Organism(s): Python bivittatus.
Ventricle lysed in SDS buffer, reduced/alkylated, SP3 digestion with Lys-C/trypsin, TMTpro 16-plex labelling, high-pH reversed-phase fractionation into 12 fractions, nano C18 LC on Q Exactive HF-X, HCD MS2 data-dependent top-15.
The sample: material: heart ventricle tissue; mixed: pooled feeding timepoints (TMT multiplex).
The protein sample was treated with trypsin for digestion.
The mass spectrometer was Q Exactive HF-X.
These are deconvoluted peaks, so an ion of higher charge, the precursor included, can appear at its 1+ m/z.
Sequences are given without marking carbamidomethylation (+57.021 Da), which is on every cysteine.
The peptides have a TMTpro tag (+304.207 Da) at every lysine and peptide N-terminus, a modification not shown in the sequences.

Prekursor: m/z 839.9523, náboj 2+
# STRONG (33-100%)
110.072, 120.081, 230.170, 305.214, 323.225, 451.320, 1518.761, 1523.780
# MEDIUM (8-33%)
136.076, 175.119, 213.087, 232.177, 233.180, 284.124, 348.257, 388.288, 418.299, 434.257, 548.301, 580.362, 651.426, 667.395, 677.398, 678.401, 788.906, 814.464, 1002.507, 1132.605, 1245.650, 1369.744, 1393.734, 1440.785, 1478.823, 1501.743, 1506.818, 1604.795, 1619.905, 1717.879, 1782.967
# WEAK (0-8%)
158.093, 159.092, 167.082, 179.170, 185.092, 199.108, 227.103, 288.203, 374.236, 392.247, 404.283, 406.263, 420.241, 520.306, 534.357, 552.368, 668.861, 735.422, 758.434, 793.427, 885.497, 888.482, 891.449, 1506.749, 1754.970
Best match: ENPIEDELIFR, 0.99
Modifications: only the fixed ones
Molecular formula: C69[13C]7H120N16[15N]2O24
Mass error: +0.1 ppm
Intensity explained: 21%
From protein: RING-type E3 ubiquitin transferase (TRIM3, A0A9F2RC11)
Residues: 465-475
Fragment annotation:
175.119 → y1 +R
677.398 → y5
1245.650 → y10
434.257 → b1 +E
548.301 → b2 +N
758.434 → b4 +PI
1002.507 → b6 +ED
158.093 → y1-17
406.263 → a1
520.306 → a2
120.081 → imm(F)
305.214 → whole tag